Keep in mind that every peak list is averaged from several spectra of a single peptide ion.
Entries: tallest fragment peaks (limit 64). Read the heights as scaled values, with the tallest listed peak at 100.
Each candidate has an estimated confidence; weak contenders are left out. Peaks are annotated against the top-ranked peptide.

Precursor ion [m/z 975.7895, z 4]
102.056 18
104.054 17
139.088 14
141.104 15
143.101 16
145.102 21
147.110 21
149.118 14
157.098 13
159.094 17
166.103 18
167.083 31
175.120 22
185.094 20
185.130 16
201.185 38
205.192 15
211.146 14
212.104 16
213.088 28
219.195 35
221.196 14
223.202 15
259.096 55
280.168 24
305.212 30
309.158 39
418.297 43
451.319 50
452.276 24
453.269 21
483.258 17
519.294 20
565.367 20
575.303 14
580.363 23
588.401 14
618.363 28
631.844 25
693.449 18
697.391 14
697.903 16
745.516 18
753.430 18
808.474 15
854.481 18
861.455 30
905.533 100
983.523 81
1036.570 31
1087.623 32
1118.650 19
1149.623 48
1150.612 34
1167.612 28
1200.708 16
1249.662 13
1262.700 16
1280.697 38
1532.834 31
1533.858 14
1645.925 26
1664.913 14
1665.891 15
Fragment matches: 905.533 [y5]; 983.523 [b6]; 451.319 [y1]; 309.158 [int PPN]; 1280.697 [b9]; 1036.570 [y6]; 305.212 [cleaved tag]; 618.363 [int PPNPLV]; 1167.612 [b8]; 452.276 [b1]; 580.363 [y2]; 453.269 [y5^2]; 519.294 [int PPNPL]; 565.367 [b2]; 1118.650 [y17^2]; 854.481 [b5]; 102.056 [imm(E)]; 693.449 [y3]; 753.430 [b4]; 104.054 [imm(M)]; 808.474 [y4]; 1665.891 [b13 iso1]; 1664.913 [b13]
Candidate: (+304.21)-FIGMTEPSIIAAEPPNPLVNELIIMPDIEK(+304.21)
Certainty: 0.99
Molecular formula: C164[13C]14H291N39[15N]2O51S2
Intensity explained: 43%
Cleavages seen: 14 of 29
Source protein: Pyrimidine/purine nucleotide 5'-monophosphate nucleosidase (ppnN, P0ADR8)
Stretches of unproven order: G3-M4, P7-S8, I10-E13, P14-I24

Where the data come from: Sample source (organism): Escherichia coli. These are HCD spectra.